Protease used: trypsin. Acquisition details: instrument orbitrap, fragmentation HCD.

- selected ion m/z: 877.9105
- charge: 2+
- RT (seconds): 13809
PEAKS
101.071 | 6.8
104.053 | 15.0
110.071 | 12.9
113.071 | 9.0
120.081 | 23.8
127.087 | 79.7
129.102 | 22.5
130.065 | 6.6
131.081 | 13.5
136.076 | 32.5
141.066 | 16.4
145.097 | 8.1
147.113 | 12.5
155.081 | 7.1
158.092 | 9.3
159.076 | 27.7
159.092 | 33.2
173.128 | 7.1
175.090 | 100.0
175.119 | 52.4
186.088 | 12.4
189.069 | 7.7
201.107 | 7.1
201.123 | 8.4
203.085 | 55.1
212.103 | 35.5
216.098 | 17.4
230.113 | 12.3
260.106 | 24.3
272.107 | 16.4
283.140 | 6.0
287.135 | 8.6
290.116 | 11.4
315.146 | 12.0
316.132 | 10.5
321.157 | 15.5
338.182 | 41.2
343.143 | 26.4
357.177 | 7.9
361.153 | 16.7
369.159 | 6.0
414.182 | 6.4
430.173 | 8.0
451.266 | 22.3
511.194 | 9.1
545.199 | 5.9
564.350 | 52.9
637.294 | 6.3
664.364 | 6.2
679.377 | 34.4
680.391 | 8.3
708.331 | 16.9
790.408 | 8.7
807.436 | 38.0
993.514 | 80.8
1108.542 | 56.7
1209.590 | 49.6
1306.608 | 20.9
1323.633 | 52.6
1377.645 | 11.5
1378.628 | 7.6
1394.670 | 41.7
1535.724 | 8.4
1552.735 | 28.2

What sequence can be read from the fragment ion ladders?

The precursor's neutral mass is 1753.806 Da, given m/z 877.9105 and charge 2+.

y series | from C-terminus | start H2O + H+ (19.018):
y1 175.119: +156.101 = R
y2 338.182: +163.063 = Y
y3 451.266: +113.084 = L/I
y4 564.350: +113.084 = L/I
y5 679.377: +115.027 = D
y6 807.436: +128.059 = Q
y7 993.514: +186.078 = W
y8 1108.542: +115.028 = D
y9 1209.590: +101.048 = T
y10 1323.633: +114.043 = N
y11 1394.670: +71.037 = A
y13 1552.735: +158.065 = possibly A + S, or G + T
Step from the last y ion to MH+: 202.08 = possibly A + M, or C + V, or D + S, or T + T

Beginning at a proton (1.007), read the b ions from the N-terminus:
b2 203.085: +202.078 = possibly A + M, or C + V, or D + S, or T + T
b3 260.106: +57.021 = G
b4 361.153: +101.047 = T

That gives <202.078>GTANTDWQDLLYR; these steps do not settle the rest. L = Leu or Ile.

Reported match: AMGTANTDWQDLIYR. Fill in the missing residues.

The gap of 202.078 is AM, calculated 202.078.
Peptide mass: 1753.809 Da (calculated).

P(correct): 99%
Ion assignments:
imm Q	101.071
imm M	104.053
int(GT-CO)	131.081
imm Y	136.076
int(GT-H2O)	141.066
y1-NH3	158.092
int(GT)	159.076
imm W	159.092
a2	175.090
y1	175.119
int(AN)	186.088
int(MG)	189.069
b2	203.085
int(GTA-H2O)	212.103
int(NT)	216.098
int(GTA)	230.113
b3	260.106
int(MGT-H2O)	272.107
int(TAN)	287.135
int(MGT)	290.116
int(WQ)	315.146
y2-NH3	321.157
y2	338.182
b4-H2O	343.143
int(QDL)	357.177
b4	361.153
b5-H2O	414.182
int(DWQ)	430.173
y3	451.266
int(DWQD)	545.199
y4	564.350
y5	679.377
y6-NH3	790.408
y6	807.436
y7	993.514
y8	1108.542
y9	1209.590
y10-NH3	1306.608
y10	1323.633
y11-NH3	1377.645
y11	1394.670
y13-NH3	1535.724
y13	1552.735